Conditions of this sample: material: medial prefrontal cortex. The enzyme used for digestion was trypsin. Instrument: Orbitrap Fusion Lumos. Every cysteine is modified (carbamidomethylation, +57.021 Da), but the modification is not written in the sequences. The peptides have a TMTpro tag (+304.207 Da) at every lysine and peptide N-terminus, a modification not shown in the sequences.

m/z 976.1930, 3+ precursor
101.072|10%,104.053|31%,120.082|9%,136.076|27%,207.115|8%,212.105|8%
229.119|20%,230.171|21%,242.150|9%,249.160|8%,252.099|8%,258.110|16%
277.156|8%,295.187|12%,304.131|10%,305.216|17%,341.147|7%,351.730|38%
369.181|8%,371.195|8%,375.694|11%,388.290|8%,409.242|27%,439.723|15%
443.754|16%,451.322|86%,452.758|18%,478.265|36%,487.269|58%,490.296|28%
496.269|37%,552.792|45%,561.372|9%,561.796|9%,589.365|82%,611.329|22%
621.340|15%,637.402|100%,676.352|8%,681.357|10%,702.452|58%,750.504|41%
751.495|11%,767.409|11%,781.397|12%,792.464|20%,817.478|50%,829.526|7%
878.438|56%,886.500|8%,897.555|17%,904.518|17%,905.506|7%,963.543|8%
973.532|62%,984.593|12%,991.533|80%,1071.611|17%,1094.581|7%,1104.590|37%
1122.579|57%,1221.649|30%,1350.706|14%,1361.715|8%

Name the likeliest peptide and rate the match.
GQVIDSSMVEGTAYLSSFLWK
Confidence in the match: very strong

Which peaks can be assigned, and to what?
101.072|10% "imm(Q)",104.053|31% "imm(M)",120.082|9% "imm(F)",136.076|27% "imm(Y)",207.115|8% "?",212.105|8% "?"
229.119|20% "int(ID)",230.171|21% "?",242.150|9% "?",249.160|8% "int(YL-28)",252.099|8% "?",258.110|16% "?"
277.156|8% "int(YL)",295.187|12% "?",304.131|10% "?",305.216|17% "tag ion",341.147|7% "?",351.730|38% "?"
369.181|8% "?",371.195|8% "?",375.694|11% "?",388.290|8% "?",409.242|27% "?",439.723|15% "?"
443.754|16% "?",451.322|86% "y1",452.758|18% "?",478.265|36% "?",487.269|58% "?",490.296|28% "b2"
496.269|37% "?",552.792|45% "?",561.372|9% "a3",561.796|9% "?",589.365|82% "b3",611.329|22% "?"
621.340|15% "?",637.402|100% "y2",676.352|8% "?",681.357|10% "?",702.452|58% "b4",750.504|41% "?"
751.495|11% "?",767.409|11% "?",781.397|12% "?",792.464|20% "?",817.478|50% "b5",829.526|7% "?"
878.438|56% "?",886.500|8% "b6-18",897.555|17% "y4",904.518|17% "b6",905.506|7% "?",963.543|8% "a7"
973.532|62% "b7-18",984.593|12% "y5",991.533|80% "b7",1071.611|17% "y6",1094.581|7% "a8",1104.590|37% "?"
1122.579|57% "b8",1221.649|30% "b9",1350.706|14% "b10",1361.715|8% "?"

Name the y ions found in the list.
y1, y2, y4, y5 and y6.

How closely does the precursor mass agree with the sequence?
With a calculated m/z of 976.1887, the error comes to +4.4 ppm.